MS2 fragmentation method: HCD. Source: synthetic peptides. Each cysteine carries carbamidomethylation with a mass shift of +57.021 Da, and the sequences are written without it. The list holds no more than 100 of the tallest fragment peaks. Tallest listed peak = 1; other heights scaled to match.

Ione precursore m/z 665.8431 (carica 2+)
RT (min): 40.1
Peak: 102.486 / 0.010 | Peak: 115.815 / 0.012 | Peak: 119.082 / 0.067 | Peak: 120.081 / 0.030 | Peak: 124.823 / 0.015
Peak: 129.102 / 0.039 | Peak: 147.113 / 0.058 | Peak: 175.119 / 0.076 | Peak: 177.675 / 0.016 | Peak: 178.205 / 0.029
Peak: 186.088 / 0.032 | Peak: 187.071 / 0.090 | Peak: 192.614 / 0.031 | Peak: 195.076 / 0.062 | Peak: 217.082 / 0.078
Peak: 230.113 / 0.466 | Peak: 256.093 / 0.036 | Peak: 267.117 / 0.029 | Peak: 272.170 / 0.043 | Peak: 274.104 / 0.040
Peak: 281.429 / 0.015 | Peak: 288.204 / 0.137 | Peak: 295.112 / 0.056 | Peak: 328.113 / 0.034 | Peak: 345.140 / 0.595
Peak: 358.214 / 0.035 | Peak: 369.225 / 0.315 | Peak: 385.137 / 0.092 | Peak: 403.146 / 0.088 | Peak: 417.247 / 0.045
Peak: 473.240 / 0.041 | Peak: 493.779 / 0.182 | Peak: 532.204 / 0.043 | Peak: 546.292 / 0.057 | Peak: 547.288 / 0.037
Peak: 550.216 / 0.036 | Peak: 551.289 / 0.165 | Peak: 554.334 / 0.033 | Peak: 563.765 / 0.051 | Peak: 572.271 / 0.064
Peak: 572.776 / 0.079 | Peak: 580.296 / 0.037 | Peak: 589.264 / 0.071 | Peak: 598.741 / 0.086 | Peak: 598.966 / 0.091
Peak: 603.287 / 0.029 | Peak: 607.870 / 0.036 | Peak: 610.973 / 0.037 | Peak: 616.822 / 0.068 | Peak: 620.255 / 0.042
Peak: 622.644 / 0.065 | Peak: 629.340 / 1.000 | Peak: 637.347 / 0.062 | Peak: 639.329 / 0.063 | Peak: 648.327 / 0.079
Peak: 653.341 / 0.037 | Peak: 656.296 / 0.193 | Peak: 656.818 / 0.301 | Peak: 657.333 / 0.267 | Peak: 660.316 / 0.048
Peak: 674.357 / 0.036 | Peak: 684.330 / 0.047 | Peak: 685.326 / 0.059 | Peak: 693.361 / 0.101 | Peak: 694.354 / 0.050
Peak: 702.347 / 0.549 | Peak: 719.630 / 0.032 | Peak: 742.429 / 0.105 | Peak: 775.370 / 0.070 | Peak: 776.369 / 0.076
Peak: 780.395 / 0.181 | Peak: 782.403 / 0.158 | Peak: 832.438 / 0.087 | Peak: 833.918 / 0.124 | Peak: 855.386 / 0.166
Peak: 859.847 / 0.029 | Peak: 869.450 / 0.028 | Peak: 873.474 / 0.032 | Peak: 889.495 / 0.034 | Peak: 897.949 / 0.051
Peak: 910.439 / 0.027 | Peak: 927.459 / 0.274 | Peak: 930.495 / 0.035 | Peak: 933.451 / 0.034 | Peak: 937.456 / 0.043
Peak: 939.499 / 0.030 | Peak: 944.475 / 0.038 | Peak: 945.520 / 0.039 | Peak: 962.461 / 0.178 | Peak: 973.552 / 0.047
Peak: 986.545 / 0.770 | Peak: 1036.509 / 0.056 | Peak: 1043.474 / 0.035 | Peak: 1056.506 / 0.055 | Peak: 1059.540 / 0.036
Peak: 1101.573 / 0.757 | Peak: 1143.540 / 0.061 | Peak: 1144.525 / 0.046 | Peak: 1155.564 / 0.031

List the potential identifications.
{"TQDPFLPYPPR": "99%"}

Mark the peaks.
y1 at 175.119; y2 at 272.170; y3 at 369.225; y5 at 629.340; y6 at 742.429; y7 at 889.495; y8 at 986.545; y8++ at 493.779; y9 at 1101.573; y9++ at 551.289; b2 at 230.113; b3 at 345.140; b5 at 589.264; b6 at 702.347; b8 at 962.461; b3-NH3 at 328.113; b6-H2O at 684.330; b6-NH3 at 685.326; parent-NH3++ at 657.333; int(PFL) at 358.214; int(DPFL) at 473.240; F immonium at 120.081
Probable co-eluting peptide: GESEFSFEELR [z=2] - b2 at 187.071; b3 at 274.104; y2 at 288.204; b4 at 403.146; y3 at 417.247; y4 at 546.292; b5 at 550.216; y5 at 693.361; y7 at 927.459; y8 at 1056.506